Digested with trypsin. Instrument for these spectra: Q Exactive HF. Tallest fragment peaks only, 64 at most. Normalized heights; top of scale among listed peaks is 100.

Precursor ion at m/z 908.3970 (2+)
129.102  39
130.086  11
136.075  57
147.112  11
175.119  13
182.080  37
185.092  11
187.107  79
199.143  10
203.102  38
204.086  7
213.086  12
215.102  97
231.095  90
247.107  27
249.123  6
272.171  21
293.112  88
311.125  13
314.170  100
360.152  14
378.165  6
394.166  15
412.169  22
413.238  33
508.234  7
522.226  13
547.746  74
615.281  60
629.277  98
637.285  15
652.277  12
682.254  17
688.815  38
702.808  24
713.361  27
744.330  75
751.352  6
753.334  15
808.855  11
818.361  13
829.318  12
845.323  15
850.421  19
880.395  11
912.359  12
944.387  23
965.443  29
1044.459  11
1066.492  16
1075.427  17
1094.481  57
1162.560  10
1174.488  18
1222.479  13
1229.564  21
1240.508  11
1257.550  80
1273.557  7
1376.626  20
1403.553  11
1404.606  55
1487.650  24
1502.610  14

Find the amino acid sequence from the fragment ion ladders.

The precursor ion (m/z 908.3970, charge 2+) has a neutral mass of 1814.779 Da.

y series, C-terminal residue first, counted from water plus a proton (19.018):
y1 182.080: +163.062 = Y
y2 311.125: +129.045 = E
y3 412.169: +101.044 = T
y? 1403.553: +991.384 = unidentified residues
y? 1502.610: +99.057 = V
From the last y ion to the whole peptide (MH+): 313.18 = unidentified residues

From a start of one proton (1.007), the b ions read from the N-terminal end:
b2 215.102: +214.095 = a mass that would fit D + V
b3 314.170: +99.068 = V
b4 413.238: +99.068 = V
b6 713.361: +300.123 = a mass that would fit H + Y, or N + W
b7 850.421: +137.060 = H
b8 965.443: +115.022 = D
b9 1094.481: +129.038 = E
b10 1257.550: +163.069 = Y
b11 1404.606: +147.056 = F
Step from the final b ion to the whole peptide (MH+ - H2O): 393.17 = unidentified residues

That gives (214.095 Da)VV(300.123 Da)HDEYFTEY; these steps do not settle the rest.

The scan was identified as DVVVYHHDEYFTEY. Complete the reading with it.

DV accounts for the 214.095 gap (calc. 214.095).
YH accounts for the 300.123 gap (calc. 300.122).
Total: 1814.779 Da calculated, 1814.779 Da from the precursor.

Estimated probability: 99%
Peak annotations: 182.08 is y1 +Y, 311.13 is y2 +E, 412.17 is y3 +T, 1403.55 is y10, 1502.61 is y11 +V, 215.10 is b2 +DV, 314.17 is b3 +V, 413.24 is b4 +V, 713.36 is b6 +YH, 850.42 is b7 +H, 965.44 is b8 +D, 1094.48 is b9 +E, 547.75 is b9^2+, 1257.55 is b10 +Y, 629.28 is b10^2+, 1404.61 is b11 +F, 702.81 is b11^2+, 753.33 is b12^2+ +T, 293.11 is y2-18, 1222.48 is y9-18, 1487.65 is b12-18, 744.33 is b12-18^2+, 808.86 is b13-18^2+, 187.11 is a2, 1066.49 is a9, 1376.63 is a11, 199.14 is VV internal, 203.10 is TE-28 internal, 213.09 is TE-18 internal, 231.10 is TE internal, 249.12 is FT internal, 360.15 is FTE-18 internal, 378.17 is FTE internal, 136.08 is Imm-Y